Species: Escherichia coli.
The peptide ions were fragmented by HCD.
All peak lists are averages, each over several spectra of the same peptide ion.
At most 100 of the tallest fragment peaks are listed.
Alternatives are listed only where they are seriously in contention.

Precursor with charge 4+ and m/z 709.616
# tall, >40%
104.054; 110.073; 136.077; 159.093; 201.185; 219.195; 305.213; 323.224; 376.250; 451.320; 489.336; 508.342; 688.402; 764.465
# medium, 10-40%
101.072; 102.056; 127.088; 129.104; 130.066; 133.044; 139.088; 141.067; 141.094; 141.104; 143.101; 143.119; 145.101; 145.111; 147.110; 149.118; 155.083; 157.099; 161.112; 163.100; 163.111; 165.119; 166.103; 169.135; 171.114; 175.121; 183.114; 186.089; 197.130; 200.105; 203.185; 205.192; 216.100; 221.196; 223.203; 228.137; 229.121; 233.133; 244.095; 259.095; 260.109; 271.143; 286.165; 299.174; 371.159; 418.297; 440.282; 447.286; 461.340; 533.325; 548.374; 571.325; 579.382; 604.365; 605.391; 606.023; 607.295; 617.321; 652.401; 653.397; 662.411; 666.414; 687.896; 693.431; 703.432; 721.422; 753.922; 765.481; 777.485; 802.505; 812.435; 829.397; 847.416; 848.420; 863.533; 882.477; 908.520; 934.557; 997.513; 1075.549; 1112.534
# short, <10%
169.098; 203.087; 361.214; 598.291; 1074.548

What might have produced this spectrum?
(+304.21)-AIYC(+57.02)ANDTMAMGVAQAVANAGK(+304.21), high, 99%

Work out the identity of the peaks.
451.320: y1, 508.342: y2, 579.382: y3, 693.431: y4, 764.465: y5, 863.533: y6, 934.557: y7, 376.250: b1, 489.336: b2, 652.401: b3, 812.435: b4, 997.513: b6, 1112.534: b7, 461.340: a2, 228.137: int(GVA), 260.109: int(AMG), 271.143: int(AQA), 299.174: int(VAQ), 101.072: imm(Q), 104.054: imm(M), 133.044: imm(C(cam)), 136.077: imm(Y), 305.213: tag ion, 653.397: b3 13C, 765.481: y5 13C

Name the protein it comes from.
D-allose-binding periplasmic protein (alsB, P39265), residues 219 to 240.

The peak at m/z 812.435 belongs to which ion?
The peak at m/z 812.435 belongs to b4, i.e. the first 4 residues (AIYC), charge 1+.

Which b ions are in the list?
b1, b2, b3, b4, b6 and b7.

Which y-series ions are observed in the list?
y1, y2, y3, y4, y5, y6 and y7.